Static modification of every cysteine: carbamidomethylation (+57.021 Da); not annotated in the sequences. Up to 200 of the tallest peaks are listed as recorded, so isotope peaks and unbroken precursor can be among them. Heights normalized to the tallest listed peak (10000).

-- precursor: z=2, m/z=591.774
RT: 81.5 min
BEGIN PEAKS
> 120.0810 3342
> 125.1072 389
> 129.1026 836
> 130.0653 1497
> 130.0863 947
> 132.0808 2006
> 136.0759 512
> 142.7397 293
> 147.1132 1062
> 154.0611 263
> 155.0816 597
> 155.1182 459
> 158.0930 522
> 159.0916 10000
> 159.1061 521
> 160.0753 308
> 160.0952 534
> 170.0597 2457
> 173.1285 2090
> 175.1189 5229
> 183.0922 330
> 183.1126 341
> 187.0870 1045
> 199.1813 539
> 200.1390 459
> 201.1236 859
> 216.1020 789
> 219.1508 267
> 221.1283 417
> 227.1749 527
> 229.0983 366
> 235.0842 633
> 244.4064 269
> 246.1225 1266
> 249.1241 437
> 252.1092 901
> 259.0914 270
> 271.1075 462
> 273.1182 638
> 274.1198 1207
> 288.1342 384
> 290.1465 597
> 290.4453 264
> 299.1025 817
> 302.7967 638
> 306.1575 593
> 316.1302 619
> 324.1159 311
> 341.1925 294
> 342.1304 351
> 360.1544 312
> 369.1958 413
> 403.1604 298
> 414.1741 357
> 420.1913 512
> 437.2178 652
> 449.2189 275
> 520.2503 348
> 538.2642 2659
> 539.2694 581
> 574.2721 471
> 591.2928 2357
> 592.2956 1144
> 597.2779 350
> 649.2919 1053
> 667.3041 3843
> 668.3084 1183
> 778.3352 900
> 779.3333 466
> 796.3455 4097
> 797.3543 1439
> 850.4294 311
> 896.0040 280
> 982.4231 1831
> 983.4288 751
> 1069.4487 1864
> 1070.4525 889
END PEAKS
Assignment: LSWEETFDR
Match probability: 0.99
Chemical formula: C53H75N13O18
Calculated mass: 1181.5353 Da
Bonds covered: 8 of 8
Organism: Proteus mirabilis
Neutral mass: 1181.533 Da
Order not fixed by the main ion series: none
Labelled peaks: 120.0810 [immonium F] | 158.0930 [y1-NH3] | 159.0916 [immonium W] | 160.0952 [immonium W M+1] | 173.1285 [a2] | 175.1189 [y1] | 183.1126 [b2-H2O] | 201.1236 [b2] | 221.1283 [internal TF-CO] | 246.1225 [internal SW-CO] | 249.1241 [internal TF] | 259.0914 [internal EE] | 273.1182 [y2-NH3] | 274.1198 [internal SW] | 288.1342 [internal WE-CO] | 290.1465 [y2] | 316.1302 [internal WE] | 369.1958 [b3-H2O] | 403.1604 [internal SWE] | 420.1913 [y3-NH3] | 437.2178 [y3] | 520.2503 [y4-H2O] | 538.2642 [y4] | 539.2694 [y4 M+1] | 649.2919 [y5-H2O] | 667.3041 [y5] | 668.3084 [y5 M+1] | 778.3352 [y6-H2O] | 779.3333 [y6-H2O M+1] | 796.3455 [y6] | 797.3543 [y6 M+1] | 982.4231 [y7] | 983.4288 [y7 M+1] | 1069.4487 [y8] | 1070.4525 [y8 M+1]

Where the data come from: The study's record names Candida albicans and Proteus mirabilis HI4320. Sample details: strain: HI4320; medium: KBM cell culture medium; treatment: none (unconditioned medium); time: 5 h. The digestion used trypsin. Measurements were performed with Q Exactive HF as the instrument.